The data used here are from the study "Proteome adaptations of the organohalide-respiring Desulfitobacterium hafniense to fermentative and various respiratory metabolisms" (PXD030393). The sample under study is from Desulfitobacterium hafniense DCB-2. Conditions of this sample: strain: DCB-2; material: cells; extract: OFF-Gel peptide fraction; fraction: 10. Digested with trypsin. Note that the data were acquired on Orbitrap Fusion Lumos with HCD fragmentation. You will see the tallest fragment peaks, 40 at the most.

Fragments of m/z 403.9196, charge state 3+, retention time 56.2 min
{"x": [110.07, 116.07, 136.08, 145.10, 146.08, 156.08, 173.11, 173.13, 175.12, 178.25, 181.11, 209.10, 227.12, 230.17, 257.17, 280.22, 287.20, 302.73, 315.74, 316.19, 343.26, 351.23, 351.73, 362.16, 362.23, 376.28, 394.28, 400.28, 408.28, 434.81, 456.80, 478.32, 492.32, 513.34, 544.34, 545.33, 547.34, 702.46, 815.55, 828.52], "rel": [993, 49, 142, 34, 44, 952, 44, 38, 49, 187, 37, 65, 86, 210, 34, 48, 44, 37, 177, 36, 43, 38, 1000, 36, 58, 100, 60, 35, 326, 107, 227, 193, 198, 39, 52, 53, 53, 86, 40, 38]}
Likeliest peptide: (+229.16)-K(+229.16)DLPAAH 95%
Modified residues: a TMT 6/10/11-plex tag on the N-terminus and a TMT 6/10/11-plex tag on K1; Formula: C49[13C]8H94N12[15N]2O14; Calculated mass: 1208.7283 Da; Precursor error: +7.2 ppm; Cleavages seen: 5 of 6; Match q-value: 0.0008; Taxon: Desulfitobacterium hafniense; Precursor neutral mass: 1208.737 Da; Specificity: one end was not made by the enzyme; Residues the ladder does not order: K1-D2
Identified fragments: {"110.07": "imm H", "156.08": "y1", "209.10": "y2-H2O", "227.12": "y2", "230.17": "cleaved tag", "351.73": "b2++", "408.28": "b3++", "456.80": "b4++", "492.32": "b5++", "702.46": "b2", "815.55": "b3"}